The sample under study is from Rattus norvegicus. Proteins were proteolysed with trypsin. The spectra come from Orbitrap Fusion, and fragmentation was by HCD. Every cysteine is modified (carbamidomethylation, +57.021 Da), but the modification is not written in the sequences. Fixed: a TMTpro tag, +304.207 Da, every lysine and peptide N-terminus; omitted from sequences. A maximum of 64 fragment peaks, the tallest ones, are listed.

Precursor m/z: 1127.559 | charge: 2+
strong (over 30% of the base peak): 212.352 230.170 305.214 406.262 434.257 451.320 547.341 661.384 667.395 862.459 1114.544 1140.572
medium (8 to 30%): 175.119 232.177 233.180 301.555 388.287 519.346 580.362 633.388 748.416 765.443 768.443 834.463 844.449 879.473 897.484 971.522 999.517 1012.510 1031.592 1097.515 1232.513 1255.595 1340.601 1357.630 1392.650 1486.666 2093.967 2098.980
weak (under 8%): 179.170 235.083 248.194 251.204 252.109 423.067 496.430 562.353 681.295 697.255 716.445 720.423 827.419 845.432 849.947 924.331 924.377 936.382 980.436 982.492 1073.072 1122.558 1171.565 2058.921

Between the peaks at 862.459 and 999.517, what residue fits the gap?
The interval measures 137.058 and matches histidine (H), residue mass 137.059.

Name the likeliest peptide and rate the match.
ELNSNHDGADETSEK (99%)

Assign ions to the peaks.
m/z 252.109: int(NH)
m/z 305.214: cleaved tag
m/z 406.262: a1+
m/z 434.257: b1+
m/z 451.320: y1+
m/z 519.346: a2+
m/z 547.341: b2+
m/z 562.353: y2-H2O+
m/z 580.362: y2+
m/z 633.388: a3+
m/z 661.384: b3+
m/z 667.395: y3+
m/z 720.423: a4+
m/z 748.416: b4+
m/z 768.443: y4+
m/z 834.463: a5+
m/z 844.449: b5-H2O+
m/z 845.432: b5-NH3+
m/z 862.459: b5+
m/z 879.473: y5-H2O+
m/z 897.484: y5+
m/z 971.522: a6+
m/z 982.492: b6-NH3+
m/z 999.517: b6+
m/z 1012.510: y6+
m/z 1097.515: b7-NH3+
m/z 1114.544: b7+
m/z 1122.558: y8-H2O+
m/z 1140.572: y8+
m/z 1171.565: b8+
m/z 1255.595: y9+
m/z 1340.601: b10-NH3+
m/z 1357.630: b10+
m/z 1392.650: y10+
m/z 1486.666: b11+